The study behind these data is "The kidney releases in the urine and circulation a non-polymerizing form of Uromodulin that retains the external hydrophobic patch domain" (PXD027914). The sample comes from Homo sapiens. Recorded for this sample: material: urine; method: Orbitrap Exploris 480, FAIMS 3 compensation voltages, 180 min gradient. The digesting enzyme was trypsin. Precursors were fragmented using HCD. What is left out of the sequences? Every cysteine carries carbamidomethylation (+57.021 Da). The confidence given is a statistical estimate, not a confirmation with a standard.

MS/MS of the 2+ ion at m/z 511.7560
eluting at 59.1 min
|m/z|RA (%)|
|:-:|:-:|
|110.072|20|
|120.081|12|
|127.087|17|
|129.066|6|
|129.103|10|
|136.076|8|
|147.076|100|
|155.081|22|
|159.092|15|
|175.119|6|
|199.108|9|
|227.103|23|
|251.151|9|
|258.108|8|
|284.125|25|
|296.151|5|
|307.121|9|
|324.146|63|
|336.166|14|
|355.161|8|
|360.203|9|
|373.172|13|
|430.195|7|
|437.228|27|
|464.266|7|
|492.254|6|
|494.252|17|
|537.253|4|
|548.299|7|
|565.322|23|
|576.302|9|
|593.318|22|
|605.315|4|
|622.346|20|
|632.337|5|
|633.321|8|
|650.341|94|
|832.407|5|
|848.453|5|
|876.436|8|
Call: WHLGVGPEGA, 0.99
Modified residues: none | Molecular formula: C47H67N13O13 | Calculated mass: 1021.4981 Da | Error: -0.7 ppm | Intensity explained: 81% | From protein: Arylsulfatase A (ARSA, P15289) | Position in protein: 124-133 | Observed mass: 1021.497 Da | Specificity: one end was not made by the enzyme
Annotated peaks: 110.072 imm(H) | 127.087 GP-CO internal | 129.066 y2-H2O | 147.076 y2 | 155.081 GP internal | 159.092 imm(W) | 199.108 PE-CO internal | 227.103 PE internal | 251.151 HL internal | 258.108 y3-H2O | 284.125 GPE internal | 296.151 a2 | 324.146 b2 | 355.161 y4-H2O | 373.172 y4 | 430.195 y5 | 437.228 b3 | 494.252 b4 | 565.322 a5 | 593.318 b5 | 622.346 a6 | 650.341 b6 | 876.436 b8